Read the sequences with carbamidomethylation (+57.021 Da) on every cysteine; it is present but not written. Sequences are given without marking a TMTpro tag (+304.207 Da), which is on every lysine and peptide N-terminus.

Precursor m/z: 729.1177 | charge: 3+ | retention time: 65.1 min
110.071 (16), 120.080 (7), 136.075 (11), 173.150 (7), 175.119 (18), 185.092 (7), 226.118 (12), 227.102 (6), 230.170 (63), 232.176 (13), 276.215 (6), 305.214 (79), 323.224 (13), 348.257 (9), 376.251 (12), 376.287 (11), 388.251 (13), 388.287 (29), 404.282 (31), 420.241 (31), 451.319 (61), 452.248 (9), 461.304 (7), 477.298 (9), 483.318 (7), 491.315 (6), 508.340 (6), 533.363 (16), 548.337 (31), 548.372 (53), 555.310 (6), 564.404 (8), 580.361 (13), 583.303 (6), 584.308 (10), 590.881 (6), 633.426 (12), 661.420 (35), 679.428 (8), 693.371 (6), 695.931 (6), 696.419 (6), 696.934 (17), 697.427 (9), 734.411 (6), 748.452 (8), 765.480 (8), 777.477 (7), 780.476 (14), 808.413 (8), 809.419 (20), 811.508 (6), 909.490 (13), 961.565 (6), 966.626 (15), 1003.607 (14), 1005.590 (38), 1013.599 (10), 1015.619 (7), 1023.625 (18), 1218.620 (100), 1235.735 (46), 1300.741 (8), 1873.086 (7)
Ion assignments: 451.32 is y1+; 580.36 is y2+; 679.43 is y3+; 780.48 is y4+; 1005.59 is y6+; 404.28 is b1+; 491.32 is b2+; 548.34 is b3+; 661.42 is b4+; 748.45 is b5+; 590.88 is b6++; 376.29 is a1+; 633.43 is a4+; 305.21 is tag ion
Ranked matches:
1. VSGISKPQTVEK (99%)
Chemical formula: C79[13C]21H172N18[15N]6O28; Calculated mass: 2184.3300 Da; Precursor mass error: +0.6 ppm; Matched intensity: 32%; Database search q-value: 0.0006; Protein match: Cytospin-A (Specc1l, Q2KN98); Measured neutral mass: 2184.331 Da; Order taken from the database: P7-Q8

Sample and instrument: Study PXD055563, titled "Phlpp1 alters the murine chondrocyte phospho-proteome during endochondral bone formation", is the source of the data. Species of origin: Mus musculus. Sample details: material: chondrocytes; extract: total protein (unenriched); fraction: 04. Peptides were generated by digestion with trypsin. The data come from Orbitrap Fusion Lumos.